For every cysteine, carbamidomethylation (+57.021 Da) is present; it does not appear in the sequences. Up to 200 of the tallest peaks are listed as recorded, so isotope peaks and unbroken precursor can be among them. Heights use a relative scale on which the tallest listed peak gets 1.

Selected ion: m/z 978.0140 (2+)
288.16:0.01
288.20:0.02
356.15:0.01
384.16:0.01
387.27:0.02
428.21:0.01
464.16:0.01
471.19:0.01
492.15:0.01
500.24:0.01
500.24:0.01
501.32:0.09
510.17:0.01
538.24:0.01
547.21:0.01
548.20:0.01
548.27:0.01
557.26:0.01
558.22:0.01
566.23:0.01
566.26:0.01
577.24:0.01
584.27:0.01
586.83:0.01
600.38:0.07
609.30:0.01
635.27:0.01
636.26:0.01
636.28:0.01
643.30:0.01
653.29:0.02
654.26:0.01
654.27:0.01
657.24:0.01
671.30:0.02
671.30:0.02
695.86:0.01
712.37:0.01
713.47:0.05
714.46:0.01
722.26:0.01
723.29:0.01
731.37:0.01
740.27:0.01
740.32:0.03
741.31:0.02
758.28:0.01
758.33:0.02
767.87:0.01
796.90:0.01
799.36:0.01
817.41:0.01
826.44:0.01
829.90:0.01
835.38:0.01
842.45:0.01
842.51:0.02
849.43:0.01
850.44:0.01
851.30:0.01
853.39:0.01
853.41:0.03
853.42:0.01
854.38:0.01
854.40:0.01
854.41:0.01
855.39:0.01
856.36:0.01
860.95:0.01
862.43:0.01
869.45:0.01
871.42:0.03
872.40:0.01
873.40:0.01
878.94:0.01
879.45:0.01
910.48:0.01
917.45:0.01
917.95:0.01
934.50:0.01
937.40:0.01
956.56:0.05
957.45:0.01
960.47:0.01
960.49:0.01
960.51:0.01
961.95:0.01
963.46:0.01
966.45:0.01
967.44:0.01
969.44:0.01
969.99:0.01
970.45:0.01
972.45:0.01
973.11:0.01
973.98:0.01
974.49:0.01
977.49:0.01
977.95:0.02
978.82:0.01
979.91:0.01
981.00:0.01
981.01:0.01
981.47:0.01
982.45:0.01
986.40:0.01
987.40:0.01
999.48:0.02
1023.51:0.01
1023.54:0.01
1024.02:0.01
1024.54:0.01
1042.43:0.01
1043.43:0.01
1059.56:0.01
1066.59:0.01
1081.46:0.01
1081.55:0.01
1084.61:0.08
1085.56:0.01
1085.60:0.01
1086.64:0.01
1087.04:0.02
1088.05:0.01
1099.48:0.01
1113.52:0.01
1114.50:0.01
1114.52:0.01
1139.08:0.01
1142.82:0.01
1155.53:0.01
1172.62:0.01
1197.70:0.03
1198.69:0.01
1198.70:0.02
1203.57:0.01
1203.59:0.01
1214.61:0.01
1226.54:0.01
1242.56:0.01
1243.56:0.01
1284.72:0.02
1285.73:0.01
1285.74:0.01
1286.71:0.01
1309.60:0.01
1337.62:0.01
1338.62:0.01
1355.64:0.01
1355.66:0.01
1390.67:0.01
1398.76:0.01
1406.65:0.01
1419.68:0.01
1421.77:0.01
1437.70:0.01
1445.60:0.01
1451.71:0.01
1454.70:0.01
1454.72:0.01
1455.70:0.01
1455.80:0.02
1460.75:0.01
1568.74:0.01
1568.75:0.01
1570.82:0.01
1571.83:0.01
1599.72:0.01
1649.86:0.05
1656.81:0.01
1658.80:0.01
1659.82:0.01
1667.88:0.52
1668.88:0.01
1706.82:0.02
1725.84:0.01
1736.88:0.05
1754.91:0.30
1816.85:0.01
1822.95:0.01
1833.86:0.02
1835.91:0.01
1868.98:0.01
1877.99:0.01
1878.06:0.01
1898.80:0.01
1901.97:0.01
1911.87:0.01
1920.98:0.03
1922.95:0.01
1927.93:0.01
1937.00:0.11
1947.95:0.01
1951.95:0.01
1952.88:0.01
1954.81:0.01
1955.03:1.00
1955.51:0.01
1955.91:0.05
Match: SLSPDGNSIQNEIVNVIR
Assignment confidence: very strong, 99%
Next best: none
Modified residues: none; Monoisotopic mass: 1954.0120 Da; Precursor mass error: +0.8 ppm; Explained intensity: 72%; Cleavages seen: 16 of 17; From protein: Serine protease (D1632_04990, A0A3M7LCP5); Residues: 89-106; Species: Chryseobacterium nematophagum
Fragment matches: 1955.03: p, 1667.88: y_15, 1754.91: y_16, 501.32: y_4, 1084.61: y_9, 600.38: y_5, 1649.86: y_15-18, 956.56: y_8, 1736.88: y_16-18, 713.47: y_6, 871.42: b_9, 1197.70: y_10, 853.41: b_9-18, 740.32: b_8-18, 1455.80: y_13, 842.51: y_7, 1284.72: y_11, 653.29: b_7-18, 1198.70: y_10 isotope, 387.27: y_3, 671.30: b_7, 758.33: b_8, 999.48: b_10, 741.31: b_8-17, 288.20: y_2, 869.45: y_16-17^2, 1285.73: y_11 isotope, 854.40: b_9-17, 654.27: b_7-17, 1113.52: b_11, 384.16: PDGN internal, 557.26: b_6, 471.19: PDGNS internal, 500.24: b_5, 981.47: b_10-18, 584.27: PDGNSI internal, 1114.52: b_11 isotope, 1066.59: y_9-18, 1355.64: b_13, 1454.72: b_14, 982.45: b_10-17, 288.16: b_3, 1243.56: b_12 isotope, 1668.88: y_15 isotope, 934.50: y_17^2, 1242.56: b_12, 643.30: a_7, 1437.70: b_14-17, 1398.76: y_12, 1570.82: y_14, 1568.75: b_15

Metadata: Sampled organism(s): Chryseobacterium nematophagum. Conditions of this sample: material: culture supernatant (secreted proteins); time: overnight culture; extract: TCA precipitation. Protein digestion was performed with trypsin. Acquired on timsTOF HT.